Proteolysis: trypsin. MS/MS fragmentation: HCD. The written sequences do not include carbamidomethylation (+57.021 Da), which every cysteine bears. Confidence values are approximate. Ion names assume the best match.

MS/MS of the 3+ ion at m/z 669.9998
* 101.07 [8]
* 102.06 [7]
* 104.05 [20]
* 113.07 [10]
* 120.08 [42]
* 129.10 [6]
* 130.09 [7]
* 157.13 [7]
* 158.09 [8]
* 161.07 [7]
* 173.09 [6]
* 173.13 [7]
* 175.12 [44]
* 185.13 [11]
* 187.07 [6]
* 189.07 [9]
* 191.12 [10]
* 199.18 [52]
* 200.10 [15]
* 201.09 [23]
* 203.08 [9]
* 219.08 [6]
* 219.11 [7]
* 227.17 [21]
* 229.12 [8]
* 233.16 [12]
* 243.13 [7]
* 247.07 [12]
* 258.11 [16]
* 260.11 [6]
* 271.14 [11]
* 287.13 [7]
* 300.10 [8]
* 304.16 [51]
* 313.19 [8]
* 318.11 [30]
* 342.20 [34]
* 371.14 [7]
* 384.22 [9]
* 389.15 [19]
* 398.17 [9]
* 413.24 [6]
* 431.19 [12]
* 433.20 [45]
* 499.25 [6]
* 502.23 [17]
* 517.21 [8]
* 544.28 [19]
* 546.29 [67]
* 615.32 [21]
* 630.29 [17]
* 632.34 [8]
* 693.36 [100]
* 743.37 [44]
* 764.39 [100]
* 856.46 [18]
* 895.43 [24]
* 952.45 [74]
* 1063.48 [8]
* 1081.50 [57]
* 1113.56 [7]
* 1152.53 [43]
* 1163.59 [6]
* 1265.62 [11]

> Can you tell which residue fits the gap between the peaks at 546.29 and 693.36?
A difference of 147.07 is observed; it matches phenylalanine (F), residue mass 147.07.

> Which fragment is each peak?
175.12: y1
304.16: y2
433.20: y3
546.29: y4
693.36: y5
764.39: y6
895.43: y7
952.45: y8
1081.50: y9
1152.53: y10
1265.62: y11
227.17: b2
342.20: b3
544.28: b5
615.32: b6
743.37: b7
856.46: b8
1113.56: b11
158.09: y1-NH3
287.13: y2-NH3
1063.48: y9-H2O
199.18: a2
157.13: int(IA-CO)
161.07: int(GM-CO)
173.09: int(AE-CO)
185.13: int(IA)
187.07: int(EG)
189.07: int(GM)
191.12: int(AF-CO)
200.10: int(AQ)
201.09: int(AE)
203.08: int(MA)
219.08: int(DM-CO)
219.11: int(AF)
229.12: int(LD)
243.13: int(IE)
247.07: int(DM)
258.11: int(AEG)
260.11: int(GMA)
271.14: int(AAQ)
313.19: int(AQI)
318.11: int(DMA)
384.22: int(AAQI)
389.15: int(DMAA)
431.19: int(LDMA)
101.07: immonium Q
102.06: immonium E
104.05: immonium M
120.08: immonium F

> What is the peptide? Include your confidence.
LLDMAAQIAEGMAFIEER
Posterior probability: 99%
Competing matches: none

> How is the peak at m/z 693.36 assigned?
You are looking at y5 at m/z 693.36, which corresponds to the last 5 residues (FIEER), charge 1+.